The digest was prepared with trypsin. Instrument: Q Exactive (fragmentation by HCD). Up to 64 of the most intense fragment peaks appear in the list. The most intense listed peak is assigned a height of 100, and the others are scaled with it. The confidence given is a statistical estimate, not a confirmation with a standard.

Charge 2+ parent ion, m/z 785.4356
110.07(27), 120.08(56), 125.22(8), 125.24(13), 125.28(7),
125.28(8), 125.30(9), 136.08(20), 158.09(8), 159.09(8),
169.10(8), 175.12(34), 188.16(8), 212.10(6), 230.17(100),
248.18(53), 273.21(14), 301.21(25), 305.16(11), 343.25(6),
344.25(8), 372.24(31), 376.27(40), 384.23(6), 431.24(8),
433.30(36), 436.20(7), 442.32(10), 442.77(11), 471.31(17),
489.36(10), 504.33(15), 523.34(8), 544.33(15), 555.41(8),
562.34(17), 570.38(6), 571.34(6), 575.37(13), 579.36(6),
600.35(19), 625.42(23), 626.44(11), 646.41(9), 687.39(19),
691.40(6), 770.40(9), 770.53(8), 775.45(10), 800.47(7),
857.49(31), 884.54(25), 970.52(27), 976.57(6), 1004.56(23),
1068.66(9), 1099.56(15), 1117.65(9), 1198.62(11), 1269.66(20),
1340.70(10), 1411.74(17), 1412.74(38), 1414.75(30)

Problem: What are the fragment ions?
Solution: 120.08 [immonium F], 158.09 [y1-17], 175.12 [y1], 230.17 [cleaved tag], 273.21 [a1], 301.21 [b1], 305.16 [y2-17], 344.25 [a2], 372.24 [b2], 436.20 [y3-17], 471.31 [b3], 600.35 [b4], 687.39 [b5], 770.40 [y6], 800.47 [b6], 857.49 [b7], 970.52 [y8], 976.57 [a8], 1004.56 [b8], 1099.56 [y9], 1117.65 [b9], 1198.62 [y10], 1269.66 [y11]

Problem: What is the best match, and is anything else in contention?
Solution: [TMT6plex]-AAVESIGFIMFR 99%